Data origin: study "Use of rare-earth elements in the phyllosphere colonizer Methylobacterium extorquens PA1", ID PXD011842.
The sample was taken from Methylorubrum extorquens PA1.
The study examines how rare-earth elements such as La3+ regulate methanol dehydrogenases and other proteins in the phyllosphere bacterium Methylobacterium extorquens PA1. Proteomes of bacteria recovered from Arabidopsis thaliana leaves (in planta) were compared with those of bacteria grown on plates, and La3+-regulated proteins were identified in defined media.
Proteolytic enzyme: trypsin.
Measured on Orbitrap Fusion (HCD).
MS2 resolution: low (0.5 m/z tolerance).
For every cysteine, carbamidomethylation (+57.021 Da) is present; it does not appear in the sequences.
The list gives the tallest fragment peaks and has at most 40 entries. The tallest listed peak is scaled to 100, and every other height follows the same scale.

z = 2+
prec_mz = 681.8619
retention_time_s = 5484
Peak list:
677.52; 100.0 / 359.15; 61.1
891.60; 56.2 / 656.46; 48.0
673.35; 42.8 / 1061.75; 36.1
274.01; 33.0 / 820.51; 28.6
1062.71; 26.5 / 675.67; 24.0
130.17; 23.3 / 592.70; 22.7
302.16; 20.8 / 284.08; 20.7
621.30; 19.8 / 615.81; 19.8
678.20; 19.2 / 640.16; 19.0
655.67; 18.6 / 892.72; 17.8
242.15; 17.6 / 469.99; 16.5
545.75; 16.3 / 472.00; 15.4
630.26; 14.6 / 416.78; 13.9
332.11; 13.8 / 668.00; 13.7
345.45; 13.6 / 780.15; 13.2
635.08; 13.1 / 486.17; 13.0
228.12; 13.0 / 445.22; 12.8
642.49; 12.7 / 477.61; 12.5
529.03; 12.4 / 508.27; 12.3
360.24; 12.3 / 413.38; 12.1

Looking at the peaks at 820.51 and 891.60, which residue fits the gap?
Measured gap 71.09 versus residue mass 71.04: a match to alanine (A).

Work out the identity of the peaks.
y_3+ +GLR at 345.45, y_4+ +Y at 508.27, y_5+ +L at 621.30, y_7+ +AQ at 820.51, y_8+ +A at 891.60, y_10+ +GL at 1061.75, b_2+ +DW at 302.16, b_3+ +G at 359.15, b_2-H2O+ at 284.08, a_2+ at 274.01, prec-H2O++ at 673.35, b_3+ isotope at 360.24, y_8+ isotope at 892.72, y_10+ isotope at 1062.71

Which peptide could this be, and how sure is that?
DWGLAAQLYGLR
How sure: very strong, 99%

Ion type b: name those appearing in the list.
b2 and b3.